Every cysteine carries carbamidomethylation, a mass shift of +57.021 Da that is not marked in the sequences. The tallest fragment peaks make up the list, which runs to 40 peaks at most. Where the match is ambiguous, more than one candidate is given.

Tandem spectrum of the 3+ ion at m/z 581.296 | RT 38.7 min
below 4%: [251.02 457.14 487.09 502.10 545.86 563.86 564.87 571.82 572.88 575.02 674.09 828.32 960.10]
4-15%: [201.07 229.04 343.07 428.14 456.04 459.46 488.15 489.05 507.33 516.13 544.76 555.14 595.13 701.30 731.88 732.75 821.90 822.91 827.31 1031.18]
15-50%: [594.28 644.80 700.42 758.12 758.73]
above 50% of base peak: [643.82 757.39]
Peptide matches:
1) VENIVVIGHSCCGGIK [0.99]
Elemental formula: C73H124N22O23S2; Share of listed intensity explained: 61%; Observed mass: 1740.866 Da; Residues the ladder does not order: G8-K16
Assigned peaks:
  201.07 a2
  229.04 b2
  343.07 b3
  428.14 a4
  456.04 b4
  457.14 b4 M+1
  488.15 y9^2
  544.76 y10^2
  555.14 b5
  594.28 y11^2
  643.82 y12^2
  700.42 y13^2
  757.39 y14^2
  821.90 y15^2

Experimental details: Enzymatic digestion was performed using trypsin. Precursor fragmentation: CID. MS2 resolution: low (0.5 m/z tolerance).